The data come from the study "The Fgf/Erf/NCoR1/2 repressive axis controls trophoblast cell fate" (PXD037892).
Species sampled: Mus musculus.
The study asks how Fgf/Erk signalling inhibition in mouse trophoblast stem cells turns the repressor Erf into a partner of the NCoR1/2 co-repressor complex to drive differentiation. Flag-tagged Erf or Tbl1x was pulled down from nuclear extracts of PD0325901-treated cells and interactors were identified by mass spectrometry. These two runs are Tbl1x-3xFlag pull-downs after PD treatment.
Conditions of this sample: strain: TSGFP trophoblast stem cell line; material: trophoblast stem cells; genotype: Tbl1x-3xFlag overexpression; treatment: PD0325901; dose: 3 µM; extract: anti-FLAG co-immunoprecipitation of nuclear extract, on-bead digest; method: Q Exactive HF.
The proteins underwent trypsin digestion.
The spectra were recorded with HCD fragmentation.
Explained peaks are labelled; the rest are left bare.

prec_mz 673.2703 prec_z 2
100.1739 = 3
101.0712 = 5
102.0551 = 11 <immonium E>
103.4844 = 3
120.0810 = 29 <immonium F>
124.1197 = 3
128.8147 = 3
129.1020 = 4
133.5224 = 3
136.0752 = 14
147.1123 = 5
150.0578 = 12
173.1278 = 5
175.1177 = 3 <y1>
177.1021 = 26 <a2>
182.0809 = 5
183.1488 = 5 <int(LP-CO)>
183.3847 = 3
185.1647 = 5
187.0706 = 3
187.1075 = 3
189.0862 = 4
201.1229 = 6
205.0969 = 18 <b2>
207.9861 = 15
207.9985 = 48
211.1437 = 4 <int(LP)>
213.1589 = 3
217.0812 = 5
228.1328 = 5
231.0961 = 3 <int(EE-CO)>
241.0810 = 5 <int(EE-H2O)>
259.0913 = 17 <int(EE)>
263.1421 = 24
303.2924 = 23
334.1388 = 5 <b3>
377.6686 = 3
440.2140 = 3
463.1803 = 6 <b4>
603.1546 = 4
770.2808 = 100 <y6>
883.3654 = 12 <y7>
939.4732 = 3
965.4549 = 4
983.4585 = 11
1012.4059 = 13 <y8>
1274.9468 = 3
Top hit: GFEELPLC(mmts)SC(mmts)R (prob. 95%)
Chemical formula: C55H88N14O17S4 | Precursor error: -5.5 ppm | Explained intensity: 52% | Bonds covered: 5 of 10 | Protein match: Histone-lysine N-methyltransferase EHMT2 (Ehmt2, Q9Z148) | Residues: 472-482 | Protein's organism: Mus musculus | Neutral mass: 1344.526 Da | Order taken from the database: G1-F2, P6-C10